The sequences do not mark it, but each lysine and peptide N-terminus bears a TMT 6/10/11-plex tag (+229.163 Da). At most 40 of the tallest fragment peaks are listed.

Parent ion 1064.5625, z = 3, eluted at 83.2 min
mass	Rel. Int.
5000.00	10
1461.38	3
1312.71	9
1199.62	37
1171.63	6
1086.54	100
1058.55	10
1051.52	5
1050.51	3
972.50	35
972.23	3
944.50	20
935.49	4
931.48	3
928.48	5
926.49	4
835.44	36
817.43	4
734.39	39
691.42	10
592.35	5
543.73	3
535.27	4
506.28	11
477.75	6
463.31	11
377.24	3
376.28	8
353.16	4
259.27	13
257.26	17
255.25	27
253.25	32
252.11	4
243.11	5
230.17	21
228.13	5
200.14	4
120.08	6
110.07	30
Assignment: FEIDTHNIIINQVIFDDEDVESK
Confidence: good, 90%
Formula: C137[13C]8H225N31[15N]2O47 | Precursor mass error: +6.8 ppm | Matched intensity: 78% | Cleavages seen: 14 of 22 | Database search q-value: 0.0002 | Protein match: ArsA/GET3 Anion-transporting ATPase-like domain-containing protein (KIW84_045090, A0A9D4XJF3) | Residues: 242-264 | Measured neutral mass: 3190.666 Da | Order taken from the database: I3-D4, I10-D16, E18-D19
Peak assignments: 376.28 is y1 +K, 463.31 is y2 +S, 592.35 is y3 +E, 691.42 is y4 +V, 935.49 is y6 +ED, 1050.51 is y7 +D, 377.24 is b1 +F, 506.28 is b2 +E, 734.39 is b4 +ID, 835.44 is b5 +T, 972.50 is b6 +H, 1086.54 is b7 +N, 1199.62 is b8 +I, 1312.71 is b9 +I, 931.48 is y14-H2O++, 817.43 is b5-H2O, 477.75 is b6-H2O++, 944.50 is a6, 1171.63 is a8, 1058.55 is precursor-H2O+++, 200.14 is int. NI-CO, 228.13 is int. NI, 243.11 is int. NQ, 252.11 is int. HN, 353.16 is int. THN, 110.07 is imm(H), 120.08 is imm(F), 230.17 is intact tag

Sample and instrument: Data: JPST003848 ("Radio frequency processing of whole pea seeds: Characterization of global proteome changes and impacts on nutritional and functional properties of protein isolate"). Taxon: Lathyrus oleraceus subsp. oleraceus. Recorded for this sample: material: seed protein isolate. The digesting enzyme was trypsin. These spectra were measured on Q Exactive.